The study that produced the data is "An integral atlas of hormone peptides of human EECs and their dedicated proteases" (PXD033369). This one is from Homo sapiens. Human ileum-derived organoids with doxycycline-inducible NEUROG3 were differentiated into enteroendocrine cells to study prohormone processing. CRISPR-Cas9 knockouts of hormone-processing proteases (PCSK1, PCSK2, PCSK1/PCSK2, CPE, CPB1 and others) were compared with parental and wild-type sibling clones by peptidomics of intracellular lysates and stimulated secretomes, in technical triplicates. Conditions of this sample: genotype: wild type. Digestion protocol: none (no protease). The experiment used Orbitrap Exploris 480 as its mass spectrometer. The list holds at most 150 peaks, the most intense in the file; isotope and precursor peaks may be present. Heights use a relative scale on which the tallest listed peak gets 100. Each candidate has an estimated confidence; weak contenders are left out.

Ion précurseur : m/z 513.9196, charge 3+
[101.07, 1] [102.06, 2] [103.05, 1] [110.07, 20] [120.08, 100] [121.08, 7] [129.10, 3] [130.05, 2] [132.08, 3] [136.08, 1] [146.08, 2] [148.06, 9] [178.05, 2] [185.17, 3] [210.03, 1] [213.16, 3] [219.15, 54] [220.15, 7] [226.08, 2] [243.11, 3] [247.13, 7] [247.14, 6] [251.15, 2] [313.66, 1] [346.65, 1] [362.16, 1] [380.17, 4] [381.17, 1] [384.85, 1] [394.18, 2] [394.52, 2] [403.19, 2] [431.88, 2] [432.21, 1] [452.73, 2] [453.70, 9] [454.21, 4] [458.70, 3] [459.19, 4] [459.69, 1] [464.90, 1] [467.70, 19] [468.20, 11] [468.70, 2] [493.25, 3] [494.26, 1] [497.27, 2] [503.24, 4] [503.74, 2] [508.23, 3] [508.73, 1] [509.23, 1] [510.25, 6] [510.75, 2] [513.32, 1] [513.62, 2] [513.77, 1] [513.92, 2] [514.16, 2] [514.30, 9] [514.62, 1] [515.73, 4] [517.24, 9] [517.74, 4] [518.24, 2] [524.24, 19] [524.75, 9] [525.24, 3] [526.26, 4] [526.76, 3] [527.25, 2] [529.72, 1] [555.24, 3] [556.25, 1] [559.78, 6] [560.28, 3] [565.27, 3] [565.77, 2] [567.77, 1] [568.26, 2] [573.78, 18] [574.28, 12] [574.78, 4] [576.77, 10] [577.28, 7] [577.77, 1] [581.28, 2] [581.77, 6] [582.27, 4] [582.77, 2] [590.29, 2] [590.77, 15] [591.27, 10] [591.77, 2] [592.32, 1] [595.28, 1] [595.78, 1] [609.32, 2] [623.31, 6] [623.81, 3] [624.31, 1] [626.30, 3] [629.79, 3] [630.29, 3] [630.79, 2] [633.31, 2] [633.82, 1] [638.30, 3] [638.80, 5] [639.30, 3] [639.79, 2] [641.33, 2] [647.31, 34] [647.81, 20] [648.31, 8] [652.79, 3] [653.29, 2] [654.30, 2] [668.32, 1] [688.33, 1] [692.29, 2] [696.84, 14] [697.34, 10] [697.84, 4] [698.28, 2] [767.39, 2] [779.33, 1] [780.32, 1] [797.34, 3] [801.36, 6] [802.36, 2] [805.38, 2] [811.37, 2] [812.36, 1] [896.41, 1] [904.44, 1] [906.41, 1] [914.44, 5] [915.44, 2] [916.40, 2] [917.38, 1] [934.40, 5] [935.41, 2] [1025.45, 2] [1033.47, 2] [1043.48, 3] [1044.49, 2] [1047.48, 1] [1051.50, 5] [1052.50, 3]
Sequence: FVNQHLC[Carbamidomethyl]GSHLVE (prob. 0.99)
PTMs: carbamidomethylation on C7; Share of listed intensity explained: 59%; Cleavages seen: 10 of 12; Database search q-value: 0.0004; Residues the ladder does not order: F1-V2, G8-S9
Ion assignments: imm F 120.08; a2 219.15; b11^2+ 647.31; b11^2+ iso1 647.81; imm H 110.07; b10^2+ 590.77; b12^2+ 696.84; HLC[Carbamidomethyl]G internal 468.20; b10^2+ iso1 591.27; b12^2+ iso1 697.34; y1 148.06; b11^2+ iso2 648.31; y2 247.13; a2 iso1 220.15; imm F iso1 121.08; b2 247.14; y6-H2O 623.31; b10-H2O^2+ 581.77; y7 801.36; b11-NH3^2+ 638.80; y9 1051.50; y8 914.44; y9^2+ 526.26; NQH internal 380.17; b12^2+ iso2 697.84; NQ internal 243.11; LV internal 213.16; b11-NH3^2+ iso1 639.30; y9 iso1 1052.50; LV-CO internal 185.17; y9^2+ iso1 526.76; b9 1043.48; b11-H2O^2+ 638.30; b5 626.30; NQHL internal 493.25; y1-H2O 130.05; y6 641.33; b10^2+ iso2 591.77; y8 iso1 915.44; y7 iso1 802.36; y10-H2O^2+ 581.28; y10^2+ 590.29; precursor^3+ 513.92; imm E 102.06; b9 iso1 1044.49; b9-H2O 1025.45; y4 497.27; HL internal 251.15; b12-NH3^2+ 688.33; y6-H2O iso1 624.31; NQHL internal iso1 494.26; imm Q 101.07; NQH internal iso1 381.17; b5^2+ 313.66